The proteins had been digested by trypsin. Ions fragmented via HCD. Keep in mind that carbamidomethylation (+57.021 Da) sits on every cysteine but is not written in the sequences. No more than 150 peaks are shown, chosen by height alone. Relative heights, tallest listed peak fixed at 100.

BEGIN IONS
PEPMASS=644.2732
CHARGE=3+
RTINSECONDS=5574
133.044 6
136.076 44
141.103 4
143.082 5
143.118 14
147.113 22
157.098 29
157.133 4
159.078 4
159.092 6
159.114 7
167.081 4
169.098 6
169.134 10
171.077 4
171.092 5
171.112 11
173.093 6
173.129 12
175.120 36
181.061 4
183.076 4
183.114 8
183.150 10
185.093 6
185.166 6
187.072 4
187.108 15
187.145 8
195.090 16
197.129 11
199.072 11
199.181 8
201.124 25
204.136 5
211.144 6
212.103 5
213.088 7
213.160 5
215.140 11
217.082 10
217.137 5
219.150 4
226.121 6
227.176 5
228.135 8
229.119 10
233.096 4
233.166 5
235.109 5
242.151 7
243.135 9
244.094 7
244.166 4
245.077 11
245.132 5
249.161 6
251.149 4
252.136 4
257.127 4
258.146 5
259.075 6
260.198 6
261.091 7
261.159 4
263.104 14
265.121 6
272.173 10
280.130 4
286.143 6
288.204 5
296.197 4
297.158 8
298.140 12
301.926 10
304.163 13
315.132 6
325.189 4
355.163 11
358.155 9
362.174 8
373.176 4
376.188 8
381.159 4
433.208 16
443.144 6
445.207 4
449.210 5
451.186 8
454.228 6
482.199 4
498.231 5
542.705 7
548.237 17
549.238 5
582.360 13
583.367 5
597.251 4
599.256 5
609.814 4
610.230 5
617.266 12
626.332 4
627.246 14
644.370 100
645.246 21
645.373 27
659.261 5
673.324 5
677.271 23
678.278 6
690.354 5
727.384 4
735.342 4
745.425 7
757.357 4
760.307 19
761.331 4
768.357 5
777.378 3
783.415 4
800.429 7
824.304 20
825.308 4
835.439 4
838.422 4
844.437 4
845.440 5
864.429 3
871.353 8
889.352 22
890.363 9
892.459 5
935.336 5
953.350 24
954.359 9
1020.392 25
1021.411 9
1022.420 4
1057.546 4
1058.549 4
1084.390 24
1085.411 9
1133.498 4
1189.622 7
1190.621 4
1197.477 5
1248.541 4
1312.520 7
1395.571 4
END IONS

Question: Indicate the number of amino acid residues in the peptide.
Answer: 16 residues in total.

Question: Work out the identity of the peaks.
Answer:
b2 157.098
y1 175.120
a3 258.146
b3 286.143
y2 304.163
b4-H2O 355.163
int. VFD 362.174
b4 373.176
int. FDI 376.188
y3 433.208
b5-H2O 454.228
y8^2+ 542.705
y4 548.237
y4 M+1 549.238
y9^2+ 599.256
y5-H2O 659.261
y5 677.271
y5 M+1 678.278
y6 824.304
y6 M+1 825.308
y7-CH4SO 889.352
y7-CH4SO M+1 890.363
y7-H2O 935.336
y7 953.350
y7 M+1 954.359
y8-CH4SO 1020.392
y8 1084.390
y9 1197.477
y10 1312.520
y11-CH4SO 1395.571

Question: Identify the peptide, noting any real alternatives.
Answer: {"GVESVFDIMEM[+15.9949]EDEER": "99%"}

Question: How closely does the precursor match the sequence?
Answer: Referenced to the computed m/z of 644.2730, the error is +0.3 ppm.

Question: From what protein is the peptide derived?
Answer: U5 small nuclear ribonucleoprotein 200 kDa helicase (SNRNP200, O75643), residues 1978 to 1993.

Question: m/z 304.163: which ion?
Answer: That peak, m/z 304.163, is y2: the last 2 residues (ER), charge 1+.